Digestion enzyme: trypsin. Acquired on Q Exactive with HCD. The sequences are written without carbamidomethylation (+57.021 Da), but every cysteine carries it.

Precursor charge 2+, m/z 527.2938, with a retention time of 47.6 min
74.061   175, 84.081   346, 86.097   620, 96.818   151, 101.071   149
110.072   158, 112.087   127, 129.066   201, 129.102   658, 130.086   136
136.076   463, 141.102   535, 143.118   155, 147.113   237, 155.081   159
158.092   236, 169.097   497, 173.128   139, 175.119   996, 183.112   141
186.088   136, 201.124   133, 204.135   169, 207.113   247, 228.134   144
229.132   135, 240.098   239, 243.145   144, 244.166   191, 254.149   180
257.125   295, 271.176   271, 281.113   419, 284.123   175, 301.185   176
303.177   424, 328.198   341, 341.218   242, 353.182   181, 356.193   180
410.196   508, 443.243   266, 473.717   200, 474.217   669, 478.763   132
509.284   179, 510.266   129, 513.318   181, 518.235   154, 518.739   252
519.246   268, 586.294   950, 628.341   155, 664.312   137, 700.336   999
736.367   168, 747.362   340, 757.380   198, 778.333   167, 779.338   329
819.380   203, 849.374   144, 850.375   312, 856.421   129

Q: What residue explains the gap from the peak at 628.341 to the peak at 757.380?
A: Spacing 129.039 -> glutamate (E), residue mass 129.043.

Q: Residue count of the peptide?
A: Number of residues: 9.

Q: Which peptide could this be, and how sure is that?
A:
1. PAKEDLPQR, 90%

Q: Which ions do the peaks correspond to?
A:
84.081 → imm(K-NH3)
86.097 → imm(L/I)
101.071 → imm(Q)
112.087 → imm(R-NH3)
141.102 → a(2)+
158.092 → y(1)-NH3+
169.097 → b(2)+
175.119 → y(1)+
303.177 → y(2)+
443.243 → y(7)++
478.763 → y(8)++
513.318 → y(4)+
628.341 → y(5)+
757.380 → y(6)+